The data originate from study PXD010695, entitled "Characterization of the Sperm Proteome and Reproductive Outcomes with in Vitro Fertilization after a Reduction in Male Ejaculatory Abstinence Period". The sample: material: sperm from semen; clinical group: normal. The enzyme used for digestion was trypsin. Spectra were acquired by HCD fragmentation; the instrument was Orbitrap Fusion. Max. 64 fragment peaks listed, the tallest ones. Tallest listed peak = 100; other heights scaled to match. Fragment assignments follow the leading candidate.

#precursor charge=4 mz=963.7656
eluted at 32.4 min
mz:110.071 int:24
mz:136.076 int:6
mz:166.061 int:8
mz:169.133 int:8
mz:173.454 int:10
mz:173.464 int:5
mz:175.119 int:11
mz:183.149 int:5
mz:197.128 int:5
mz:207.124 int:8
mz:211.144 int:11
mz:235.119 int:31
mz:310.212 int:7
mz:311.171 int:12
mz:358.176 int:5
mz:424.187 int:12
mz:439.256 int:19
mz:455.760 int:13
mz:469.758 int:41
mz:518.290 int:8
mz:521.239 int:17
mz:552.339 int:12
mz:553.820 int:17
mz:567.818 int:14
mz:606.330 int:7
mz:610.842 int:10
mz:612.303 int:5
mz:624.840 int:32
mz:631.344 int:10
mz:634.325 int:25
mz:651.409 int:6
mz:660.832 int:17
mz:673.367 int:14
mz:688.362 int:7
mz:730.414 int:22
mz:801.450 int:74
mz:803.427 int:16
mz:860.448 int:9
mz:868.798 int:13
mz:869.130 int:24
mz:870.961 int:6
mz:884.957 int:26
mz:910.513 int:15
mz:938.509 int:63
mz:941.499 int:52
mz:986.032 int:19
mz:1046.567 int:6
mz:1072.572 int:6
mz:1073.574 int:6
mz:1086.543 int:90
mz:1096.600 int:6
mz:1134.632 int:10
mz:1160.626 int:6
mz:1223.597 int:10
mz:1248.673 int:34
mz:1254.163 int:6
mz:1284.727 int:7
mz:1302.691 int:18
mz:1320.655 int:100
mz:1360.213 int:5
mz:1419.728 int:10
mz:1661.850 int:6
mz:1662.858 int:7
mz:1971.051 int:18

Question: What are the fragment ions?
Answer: 175.119 is y1 +R, 688.362 is y6, 860.448 is y8 +TA, 1086.543 is y10 +PE, 1223.597 is y11 +H, 612.303 is y11++, 1320.655 is y12 +P, 660.832 is y12++, 1419.728 is y13 +V, 1661.850 is y15 +EL, 1971.051 is y18 +PLV, 986.032 is y18++, 1254.163 is y22++, 1302.691 is y23++ +P, 868.798 is y23+++, 631.344 is b3 +[TMT6plex]-QC[Carbamidomethyl]I, 730.414 is b4 +V, 801.450 is b5 +A, 938.509 is b6 +H, 469.758 is b6++, 518.290 is b7++ +P, 1134.632 is b8 +V, 567.818 is b8++, 1248.673 is b9 +N, 624.840 is b9++, 673.367 is b10++ +P, 803.427 is b12++ +PY, 884.957 is b13++ +Y, 941.499 is b14++ +I, 1046.567 is b16++ +PL, 1160.626 is b18++ +VE, 910.513 is a6, 169.133 is internal-PV-CO, 183.149 is internal-IP-CO, 197.128 is internal-PV, 207.124 is internal-HP-CO, 211.144 is internal-IP, 235.119 is internal-HP, 310.212 is internal-PLV, 311.171 is internal-PVN, 358.176 is internal-PPY, 424.187 is internal-PYY, 439.256 is internal-PLVE, 521.239 is internal-PPYY, 552.339 is internal-PLVEL, 634.325 is internal-PPYYI, 651.409 is internal-PLVELV, 110.071 is imm(H), 136.076 is imm(Y), 869.130 is y23+++ 13C, 1662.858 is y15 13C

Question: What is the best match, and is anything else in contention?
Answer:
#1 [TMT6plex]-QC[Carbamidomethyl]IVAHPVNPPYYIPLVELVPHPETAPTTVDR, probability 98%

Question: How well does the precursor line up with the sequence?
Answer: Computed m/z 963.7644, giving +1.3 ppm error.

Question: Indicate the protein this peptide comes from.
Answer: Lambda-crystallin homolog (CRYL1, Q9Y2S2), residues 140 to 171.

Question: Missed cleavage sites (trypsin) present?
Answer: Count: 0.

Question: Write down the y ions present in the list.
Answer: y1, y6, y8, y10, y11, y12, y13, y15, y18, y22 and y23.